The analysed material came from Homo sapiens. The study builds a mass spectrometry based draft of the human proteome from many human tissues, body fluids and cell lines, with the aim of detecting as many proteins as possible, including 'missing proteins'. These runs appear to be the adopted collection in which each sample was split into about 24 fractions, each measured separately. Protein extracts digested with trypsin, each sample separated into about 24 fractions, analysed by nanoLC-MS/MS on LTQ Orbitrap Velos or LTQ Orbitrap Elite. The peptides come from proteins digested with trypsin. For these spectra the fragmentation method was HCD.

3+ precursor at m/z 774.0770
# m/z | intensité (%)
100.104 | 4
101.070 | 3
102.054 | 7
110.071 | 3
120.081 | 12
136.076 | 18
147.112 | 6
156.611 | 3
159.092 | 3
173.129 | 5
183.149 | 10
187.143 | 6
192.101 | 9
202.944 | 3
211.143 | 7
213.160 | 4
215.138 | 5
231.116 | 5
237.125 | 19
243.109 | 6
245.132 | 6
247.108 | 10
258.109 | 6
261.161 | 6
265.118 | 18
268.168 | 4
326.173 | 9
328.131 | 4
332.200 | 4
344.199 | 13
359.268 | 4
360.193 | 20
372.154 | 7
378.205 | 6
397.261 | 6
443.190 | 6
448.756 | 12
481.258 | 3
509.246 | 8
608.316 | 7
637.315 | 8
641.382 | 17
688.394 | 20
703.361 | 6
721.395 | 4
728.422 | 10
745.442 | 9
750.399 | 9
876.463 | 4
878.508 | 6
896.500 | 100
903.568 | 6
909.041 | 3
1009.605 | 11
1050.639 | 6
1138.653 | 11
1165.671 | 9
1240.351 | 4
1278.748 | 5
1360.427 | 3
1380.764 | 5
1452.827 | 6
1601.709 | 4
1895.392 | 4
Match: YTIMVLFANQEIPASPFHIK isolated at M+1
How sure: 55%
Next best: YTIMVLFAN(deam)QEIPASPFHIK, probability 20%; YTIMVLFANQ(deam)EIPASPFHIK, probability 15%
Source protein: Filamin-C (FLNC, Q14315)
Fragment ions, taking the likeliest candidate:
147.112	y1 +K
397.261	y3 +HI
641.382	y5 +PF
728.422	y6 +S
896.500	y8 +PA
448.756	y8++
1009.605	y9 +I
1138.653	y10 +E
265.118	b2 +YT
378.205	b3 +I
509.246	b4 +M
608.316	b5 +V
721.395	b6 +L
878.508	y8-H2O
247.108	b2-H2O
360.193	b3-H2O
237.125	a2
183.149	internal-IP-CO
211.143	internal-IP
213.160	internal-VL
231.116	internal-MV
243.109	internal-NQ
245.132	internal-IM
258.109	internal-QE
261.161	internal-LF
332.200	internal-LFA
372.154	internal-NQE
443.190	internal-ANQE
637.315	internal-PASPFH
101.070	imm. Q
102.054	imm. E
110.071	imm. H
120.081	imm. F
136.076	imm. Y